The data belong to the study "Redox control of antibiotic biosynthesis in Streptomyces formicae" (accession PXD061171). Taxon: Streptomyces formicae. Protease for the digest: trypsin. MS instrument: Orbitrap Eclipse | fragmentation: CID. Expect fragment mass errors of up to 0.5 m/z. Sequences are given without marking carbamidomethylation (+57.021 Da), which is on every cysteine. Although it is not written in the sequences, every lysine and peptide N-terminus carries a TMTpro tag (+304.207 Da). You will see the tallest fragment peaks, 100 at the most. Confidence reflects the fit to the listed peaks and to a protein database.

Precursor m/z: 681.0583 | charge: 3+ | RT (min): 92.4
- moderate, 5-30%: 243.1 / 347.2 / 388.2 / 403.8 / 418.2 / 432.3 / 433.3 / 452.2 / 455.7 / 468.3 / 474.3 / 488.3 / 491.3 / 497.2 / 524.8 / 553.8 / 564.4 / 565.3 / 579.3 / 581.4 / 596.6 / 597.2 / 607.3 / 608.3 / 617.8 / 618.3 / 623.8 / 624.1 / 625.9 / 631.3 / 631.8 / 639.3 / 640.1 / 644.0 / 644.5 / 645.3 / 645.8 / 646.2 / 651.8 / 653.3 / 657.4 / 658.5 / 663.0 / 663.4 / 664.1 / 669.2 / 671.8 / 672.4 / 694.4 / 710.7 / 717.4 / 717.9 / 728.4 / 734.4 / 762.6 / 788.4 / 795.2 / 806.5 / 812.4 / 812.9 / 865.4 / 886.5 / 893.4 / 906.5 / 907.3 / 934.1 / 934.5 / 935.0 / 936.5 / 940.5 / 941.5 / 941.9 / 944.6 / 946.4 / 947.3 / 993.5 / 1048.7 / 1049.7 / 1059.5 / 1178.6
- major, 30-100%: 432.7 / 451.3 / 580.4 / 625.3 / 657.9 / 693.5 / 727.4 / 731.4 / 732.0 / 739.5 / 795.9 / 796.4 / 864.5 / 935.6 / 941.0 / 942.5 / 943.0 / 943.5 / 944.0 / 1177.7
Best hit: LFQLELEHFEK (prob. 99%)
Modified residues: only the fixed ones; Molecular formula: C84[13C]14H151N17[15N]4O25; Calculated mass: 2040.1541 Da; Precursor mass error: -0.5 ppm; Cleavages seen: 9 of 10; Species: Streptomyces formicae; Order taken from the database: F2-Q3
Fragment matches: b1 (418.2), y4^2 (432.7), y1 (451.3), y1 13C (452.2), b5^2 (468.3), b6^2 (524.8), y6^2 (553.8), y2 (580.4), y2 13C (581.4), y7^2 (618.3), b8^2 (657.9), b3 (693.5), b3 13C (694.4), y3 (727.4), y3 13C (728.4), b9^2 (731.4), b10^2 (795.9), b4 (806.5), y10^2 (812.4), y4 (864.5), y4 13C (865.4), b5 (935.6), b5 13C (936.5), y5 (993.5), b6 (1048.7), b6 13C (1049.7), b7 (1177.7), b7 13C (1178.6)